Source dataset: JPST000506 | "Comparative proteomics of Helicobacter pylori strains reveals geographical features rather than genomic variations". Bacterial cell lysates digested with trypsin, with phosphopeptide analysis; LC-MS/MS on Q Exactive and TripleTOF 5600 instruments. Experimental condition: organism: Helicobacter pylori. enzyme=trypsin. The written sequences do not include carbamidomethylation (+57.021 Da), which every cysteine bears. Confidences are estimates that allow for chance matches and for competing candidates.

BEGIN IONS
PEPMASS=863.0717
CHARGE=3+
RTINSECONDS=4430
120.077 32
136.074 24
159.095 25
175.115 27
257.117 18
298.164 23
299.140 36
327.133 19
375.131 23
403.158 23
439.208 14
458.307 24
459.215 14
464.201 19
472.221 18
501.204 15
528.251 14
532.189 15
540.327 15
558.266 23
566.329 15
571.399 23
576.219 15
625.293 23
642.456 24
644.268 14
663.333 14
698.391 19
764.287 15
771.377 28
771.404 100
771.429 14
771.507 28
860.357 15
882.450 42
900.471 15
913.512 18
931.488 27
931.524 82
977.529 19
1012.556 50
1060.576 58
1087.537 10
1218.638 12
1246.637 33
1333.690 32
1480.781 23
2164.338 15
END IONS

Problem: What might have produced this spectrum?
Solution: YYSESYNEAFSWECEALALVR
Reliability: very strong
Close rivals: none

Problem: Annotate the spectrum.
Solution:
136.074: immonium Y
159.095: immonium W
175.115: y1
299.140: a2
327.133: b2
458.307: y4
571.399: y5
642.456: y6
771.507: y7
913.512: y8-18
931.488: y8
1060.576: y9
1087.537: y18^2+
1246.637: y10
1333.690: y11
1480.781: y12

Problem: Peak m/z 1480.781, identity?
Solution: For m/z 1480.781, the assignment is y12: the last 12 residues (FSWECEALALVR), charge 1+.

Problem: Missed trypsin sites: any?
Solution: There are none.